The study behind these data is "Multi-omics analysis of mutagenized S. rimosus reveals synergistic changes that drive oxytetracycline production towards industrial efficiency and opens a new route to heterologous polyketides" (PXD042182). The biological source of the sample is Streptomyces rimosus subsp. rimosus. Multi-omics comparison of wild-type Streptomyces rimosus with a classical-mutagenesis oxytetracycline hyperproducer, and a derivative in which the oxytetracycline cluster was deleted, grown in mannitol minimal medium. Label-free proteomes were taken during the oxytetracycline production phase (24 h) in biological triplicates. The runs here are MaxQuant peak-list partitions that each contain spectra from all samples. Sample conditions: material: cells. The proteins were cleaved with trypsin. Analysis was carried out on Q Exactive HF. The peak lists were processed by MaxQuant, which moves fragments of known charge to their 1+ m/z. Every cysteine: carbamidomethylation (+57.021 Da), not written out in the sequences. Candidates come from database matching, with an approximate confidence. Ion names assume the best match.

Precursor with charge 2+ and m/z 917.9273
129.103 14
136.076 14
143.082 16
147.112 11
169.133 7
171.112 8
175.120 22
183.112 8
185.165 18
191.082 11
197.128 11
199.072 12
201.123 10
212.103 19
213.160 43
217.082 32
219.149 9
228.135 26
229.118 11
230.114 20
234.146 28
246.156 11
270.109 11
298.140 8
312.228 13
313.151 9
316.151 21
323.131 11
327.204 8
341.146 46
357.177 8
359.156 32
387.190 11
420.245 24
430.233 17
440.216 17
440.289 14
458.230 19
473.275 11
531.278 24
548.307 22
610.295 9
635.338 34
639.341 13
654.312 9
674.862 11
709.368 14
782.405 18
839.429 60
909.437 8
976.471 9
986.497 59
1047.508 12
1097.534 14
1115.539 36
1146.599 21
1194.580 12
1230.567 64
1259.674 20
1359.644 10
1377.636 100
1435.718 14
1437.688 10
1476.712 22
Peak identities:
147.112	y1 +K
234.146	y2 +S
420.245	y4 +SV
548.307	y6 +GA
635.338	y7 +S
782.405	y8 +F
839.429	y9 +G
986.497	y10 +F
1115.539	y11 +E
1230.567	y12 +D
1377.636	y13 +F
1476.712	y14 +V
143.082	b2 +AA
230.114	b3 +S
359.156	b4 +E
458.230	b5 +V
129.103	y1-H2O
473.275	y5-H2O
531.278	y6-NH3
1097.534	y11-H2O
212.103	b3-H2O
341.146	b4-H2O
440.216	b5-H2O
430.233	a5
199.072	int SE-H2O
201.123	int EV-CO
217.082	int SE
229.118	int EV
298.140	int SEV-H2O
316.151	int SEV
387.190	int ASEV
Call: AASEVFDEFGFSGASVSK (confidence 0.99)
Error: -1.1 ppm
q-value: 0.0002
Protein match: A-factor receptor protein (arpA7, A0ABY3ZCJ3)
Measured neutral mass: 1833.840 Da